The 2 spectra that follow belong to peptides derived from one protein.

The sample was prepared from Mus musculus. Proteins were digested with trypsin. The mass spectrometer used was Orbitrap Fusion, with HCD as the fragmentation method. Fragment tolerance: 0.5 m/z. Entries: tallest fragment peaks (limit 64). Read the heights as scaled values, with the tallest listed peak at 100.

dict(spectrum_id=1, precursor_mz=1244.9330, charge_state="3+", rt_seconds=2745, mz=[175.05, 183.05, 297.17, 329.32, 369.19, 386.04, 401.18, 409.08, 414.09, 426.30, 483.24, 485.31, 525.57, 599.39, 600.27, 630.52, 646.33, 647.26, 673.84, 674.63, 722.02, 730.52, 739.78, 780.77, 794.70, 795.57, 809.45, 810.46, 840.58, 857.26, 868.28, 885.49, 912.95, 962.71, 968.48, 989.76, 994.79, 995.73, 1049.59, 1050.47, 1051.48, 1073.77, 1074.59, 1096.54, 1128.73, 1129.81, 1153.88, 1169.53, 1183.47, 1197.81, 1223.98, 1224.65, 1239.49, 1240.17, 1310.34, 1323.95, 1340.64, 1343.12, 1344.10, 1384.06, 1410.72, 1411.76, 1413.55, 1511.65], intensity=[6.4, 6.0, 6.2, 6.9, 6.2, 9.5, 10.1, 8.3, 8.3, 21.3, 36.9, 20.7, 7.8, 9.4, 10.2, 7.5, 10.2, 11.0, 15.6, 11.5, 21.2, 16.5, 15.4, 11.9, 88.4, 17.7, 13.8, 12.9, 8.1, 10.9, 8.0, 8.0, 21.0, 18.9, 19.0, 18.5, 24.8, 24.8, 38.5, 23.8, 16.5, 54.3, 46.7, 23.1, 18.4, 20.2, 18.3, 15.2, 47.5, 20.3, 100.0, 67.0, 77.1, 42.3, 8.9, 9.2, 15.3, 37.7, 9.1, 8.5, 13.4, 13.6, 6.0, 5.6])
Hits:
1. VTFHNKGQHPLSIQPM[+15.9949]GVSFTAENEGTYYGPPGR | high
What each peak is: y1 (175.05), b2-H2O (183.05), y3 (329.32), y4 (426.30), y5 (483.24), b4 (485.31), b9(2+) (525.57), b5 (599.39), y6 (646.33), b12(2+) (673.84), b13(2+) (730.52), b14(2+) (794.70), y7 (809.45), b18(2+) (994.79), b9 (1049.59), b9 isotope (1050.47), y20(2+) (1073.77), y10 (1096.54), y21-H2O(2+) or b10-H2O (1128.73), b22(2+) (1197.81), b24-H2O(2+) (1310.34), y25(2+) (1343.12), b25(2+) (1384.06), y13 (1410.72), y14 (1511.65)

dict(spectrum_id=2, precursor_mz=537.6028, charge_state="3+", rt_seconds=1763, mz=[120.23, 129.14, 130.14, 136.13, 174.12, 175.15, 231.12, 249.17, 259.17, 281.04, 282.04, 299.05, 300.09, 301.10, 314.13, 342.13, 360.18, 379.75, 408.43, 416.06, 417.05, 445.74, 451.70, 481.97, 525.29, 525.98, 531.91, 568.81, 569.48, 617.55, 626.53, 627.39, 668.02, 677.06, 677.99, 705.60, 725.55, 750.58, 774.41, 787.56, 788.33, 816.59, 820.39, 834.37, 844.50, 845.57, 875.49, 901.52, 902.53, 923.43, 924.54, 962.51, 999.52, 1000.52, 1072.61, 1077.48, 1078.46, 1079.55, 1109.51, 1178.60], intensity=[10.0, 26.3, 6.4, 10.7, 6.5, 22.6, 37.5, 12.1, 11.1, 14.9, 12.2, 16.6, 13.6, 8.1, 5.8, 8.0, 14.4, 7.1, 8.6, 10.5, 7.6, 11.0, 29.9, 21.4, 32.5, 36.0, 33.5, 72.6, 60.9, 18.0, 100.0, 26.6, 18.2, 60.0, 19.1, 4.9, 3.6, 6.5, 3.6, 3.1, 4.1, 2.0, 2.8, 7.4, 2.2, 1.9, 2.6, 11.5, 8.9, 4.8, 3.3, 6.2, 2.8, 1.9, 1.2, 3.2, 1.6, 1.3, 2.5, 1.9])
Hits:
1. [-17.0265]-QFTDSSFREQVKR | high
What each peak is: immonium F (120.23), y1 (175.15), a2 (231.12), b2 (259.17), b3-H2O (342.13), b3 (360.18), y9(3+) (379.75), y6(2+) (408.43), y11(3+) (451.70), y7(2+) (481.97), y8(2+) (525.29), precursor-H2O(3+) (531.91), y9(2+) (568.81), y10-H2O(2+) (617.55), y10(2+) (626.53), y11-H2O(2+) (668.02), y11(2+) (677.06), y12(2+) (750.58), y7 (962.51)

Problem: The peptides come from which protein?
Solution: Ceruloplasmin (Cp, Q61147).

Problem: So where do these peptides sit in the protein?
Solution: VTFHNKGQHPLSIQPMGVSFTAENEGTYYGPPGR (462-495), QFTDSSFREQVKR (781-793).

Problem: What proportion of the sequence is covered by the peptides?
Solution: covered=47; length=1061 residues; coverage=4%